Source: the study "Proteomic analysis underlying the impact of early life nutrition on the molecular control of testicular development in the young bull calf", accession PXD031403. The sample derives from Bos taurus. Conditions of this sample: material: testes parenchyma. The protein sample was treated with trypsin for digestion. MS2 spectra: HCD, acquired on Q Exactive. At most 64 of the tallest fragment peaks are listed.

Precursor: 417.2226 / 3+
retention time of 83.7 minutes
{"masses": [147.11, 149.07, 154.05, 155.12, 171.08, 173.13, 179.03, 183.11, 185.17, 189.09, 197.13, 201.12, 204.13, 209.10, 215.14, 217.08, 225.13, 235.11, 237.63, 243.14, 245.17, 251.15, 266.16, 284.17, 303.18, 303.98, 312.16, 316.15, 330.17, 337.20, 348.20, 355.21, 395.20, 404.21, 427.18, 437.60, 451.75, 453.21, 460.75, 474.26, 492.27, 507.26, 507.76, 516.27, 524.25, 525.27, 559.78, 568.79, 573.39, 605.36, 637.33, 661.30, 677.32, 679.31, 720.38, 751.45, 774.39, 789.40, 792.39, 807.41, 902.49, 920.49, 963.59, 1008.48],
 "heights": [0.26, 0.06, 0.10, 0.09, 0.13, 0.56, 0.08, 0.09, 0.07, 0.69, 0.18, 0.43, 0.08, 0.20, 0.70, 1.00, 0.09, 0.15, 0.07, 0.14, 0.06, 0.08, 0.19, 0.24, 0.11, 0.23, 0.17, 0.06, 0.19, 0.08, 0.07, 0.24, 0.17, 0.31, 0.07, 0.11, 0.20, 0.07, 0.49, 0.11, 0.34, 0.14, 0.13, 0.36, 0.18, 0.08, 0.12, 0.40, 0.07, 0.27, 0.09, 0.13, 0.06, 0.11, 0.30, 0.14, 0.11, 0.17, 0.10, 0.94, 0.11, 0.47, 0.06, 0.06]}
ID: LSELSDLHAHK
Assignment confidence: 0.99
Molecular formula: C54H88N16O18; Monoisotopic mass: 1248.6463 Da; Bond coverage: 10 of 10; Observed mass: 1248.646 Da; Order not fixed by the main ion series: none
Fragment ions:
ion	m/z
y1	147.11
a2	173.13
b2-H2O	183.11
int(SE-CO)	189.09
b2	201.12
int(HA)	209.10
int(EL-CO)	215.14
int(SE)	217.08
int(EL-H2O)	225.13
int(EL)	243.14
int(LH)	251.15
y2-H2O	266.16
y2	284.17
y5(2+)	303.18
b3-H2O	312.16
int(LSD)	316.15
b3	330.17
y3-H2O	337.20
y3	355.21
y7-H2O(2+)	395.20
y7(2+)	404.21
y8-H2O(2+)	451.75
int(SDLH)	453.21
y8(2+)	460.75
y4-H2O	474.26
y4	492.27
y9-H2O(2+)	516.27
y10-H2O(2+)	559.78
y10(2+)	568.79
y5	605.36
y6	720.38
y7-H2O	789.40
y7	807.41
y8-H2O	902.49
y8	920.49